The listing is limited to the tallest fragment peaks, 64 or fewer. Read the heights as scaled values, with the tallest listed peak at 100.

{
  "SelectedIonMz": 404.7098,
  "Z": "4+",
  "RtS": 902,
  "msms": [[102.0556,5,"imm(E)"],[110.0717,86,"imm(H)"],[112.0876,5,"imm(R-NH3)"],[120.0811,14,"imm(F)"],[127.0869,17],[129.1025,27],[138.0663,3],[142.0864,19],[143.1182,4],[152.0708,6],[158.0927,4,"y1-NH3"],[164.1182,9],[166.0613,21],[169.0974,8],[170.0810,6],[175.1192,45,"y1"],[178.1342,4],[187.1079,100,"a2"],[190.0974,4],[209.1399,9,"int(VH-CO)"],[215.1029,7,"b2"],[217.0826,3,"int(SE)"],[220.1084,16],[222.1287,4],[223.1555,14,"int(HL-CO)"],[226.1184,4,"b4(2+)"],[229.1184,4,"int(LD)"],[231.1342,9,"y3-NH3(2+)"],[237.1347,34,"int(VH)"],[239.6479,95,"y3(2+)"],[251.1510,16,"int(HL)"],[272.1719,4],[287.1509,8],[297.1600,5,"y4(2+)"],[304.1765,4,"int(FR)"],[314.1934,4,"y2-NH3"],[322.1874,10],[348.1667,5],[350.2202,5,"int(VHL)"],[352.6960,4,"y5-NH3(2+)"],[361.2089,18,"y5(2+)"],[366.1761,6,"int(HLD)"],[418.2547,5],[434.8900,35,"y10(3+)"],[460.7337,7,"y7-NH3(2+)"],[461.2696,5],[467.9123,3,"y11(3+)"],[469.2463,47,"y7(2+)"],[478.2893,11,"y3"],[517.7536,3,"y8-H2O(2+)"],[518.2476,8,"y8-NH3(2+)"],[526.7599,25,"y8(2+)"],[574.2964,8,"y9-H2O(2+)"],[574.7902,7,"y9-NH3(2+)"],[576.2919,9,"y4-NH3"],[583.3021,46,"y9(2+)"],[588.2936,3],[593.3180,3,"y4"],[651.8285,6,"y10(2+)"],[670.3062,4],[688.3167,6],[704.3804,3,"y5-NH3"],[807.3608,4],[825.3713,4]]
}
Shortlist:
#1 DVVHLDSEKDFRR (confidence 99%)
Formula: C69H110N22O23
Monoisotopic mass: 1614.8114 Da
Bond coverage: 9 of 12
Protein match: Protein disulfide-isomerase A5 (PDIA5, Q14554)
Position in protein: 152-164
Taxon: Homo sapiens
Order not fixed by the main ion series: D1-V2, S7-E8, F11-R12

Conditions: Organism: Homo sapiens. Recorded for this sample: material: primary fibroblasts; treatment: untreated control; extract: nuclear protein fraction; method: LC-MS/MS Q Exactive, data-dependent, label-free. enzyme=trypsin. Fragmentation used: HCD.